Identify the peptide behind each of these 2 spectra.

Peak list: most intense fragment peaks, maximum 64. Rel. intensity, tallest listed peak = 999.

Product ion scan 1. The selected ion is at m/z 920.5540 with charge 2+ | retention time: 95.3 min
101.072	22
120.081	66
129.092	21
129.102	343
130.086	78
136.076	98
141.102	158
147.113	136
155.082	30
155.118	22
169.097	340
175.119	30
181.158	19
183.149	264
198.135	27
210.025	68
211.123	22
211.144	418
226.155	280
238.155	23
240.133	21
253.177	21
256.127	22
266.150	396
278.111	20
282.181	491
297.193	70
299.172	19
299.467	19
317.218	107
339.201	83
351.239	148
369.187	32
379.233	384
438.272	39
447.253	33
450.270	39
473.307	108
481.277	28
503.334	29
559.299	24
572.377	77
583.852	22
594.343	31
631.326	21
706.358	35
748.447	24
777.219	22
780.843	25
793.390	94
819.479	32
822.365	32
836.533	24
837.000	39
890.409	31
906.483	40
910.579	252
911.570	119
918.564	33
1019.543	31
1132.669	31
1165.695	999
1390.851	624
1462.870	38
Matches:
#1 (+26)-AAPLAPKPGTPLQVGVGLK | fairly confident, 90%
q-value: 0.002
Residues whose order the peaks leave open: A1-A2, P6-K7, P8-T10, P11-Q13, G15-V16, G17-L18
Peak assignments: 101.072 Imm-Q, 129.102 y1-H2O, 130.086 y1-NH3, 141.102 a2, 147.113 y1, 155.082 internal PG, 169.097 b2, 183.149 internal PL-CO, 211.144 internal PL, 226.155 internal PK, 238.155 a3, 256.127 internal PGT, 266.150 b3, 282.181 internal APL, 297.193 internal APK, 317.218 y3, 339.201 internal PLQ, 351.239 a4, 379.233 b4, 438.272 internal PLQV, 450.270 b5, 473.307 y5, 481.277 internal PKPGT, 572.377 y6, 910.579 y9, 1165.695 y12, 1390.851 y14

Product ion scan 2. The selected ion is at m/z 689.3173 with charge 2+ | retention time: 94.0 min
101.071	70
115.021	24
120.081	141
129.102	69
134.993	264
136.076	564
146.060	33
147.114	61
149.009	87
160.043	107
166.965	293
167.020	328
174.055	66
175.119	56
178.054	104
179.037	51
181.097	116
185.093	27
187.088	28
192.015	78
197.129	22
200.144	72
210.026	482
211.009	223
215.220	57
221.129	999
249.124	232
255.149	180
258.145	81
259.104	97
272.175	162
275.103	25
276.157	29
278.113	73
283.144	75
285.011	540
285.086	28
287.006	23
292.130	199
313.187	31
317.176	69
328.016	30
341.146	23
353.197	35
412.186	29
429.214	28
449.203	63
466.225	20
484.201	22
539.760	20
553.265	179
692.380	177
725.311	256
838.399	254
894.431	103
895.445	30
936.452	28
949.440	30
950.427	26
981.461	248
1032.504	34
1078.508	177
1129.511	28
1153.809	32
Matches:
#1 TFYQIGDSW(kyn)EK | fairly confident, 90%
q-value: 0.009
Residues whose order the peaks leave open: T1-F2, G6-D7
Peak assignments: 101.071 Imm-Q, 120.081 Imm-F, 129.102 y1-H2O, 136.076 Imm-Y, 147.114 y1, 221.129 a2, 249.124 b2, 258.145 y2-H2O, 276.157 y2, 412.186 b3, 449.203 y3-NH3, 466.225 y3, 553.265 y4, 725.311 y6, 838.399 y7, 949.440 y8-NH3, 1129.511 y9

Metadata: Digestion: trypsin. Run on Q Exactive HF.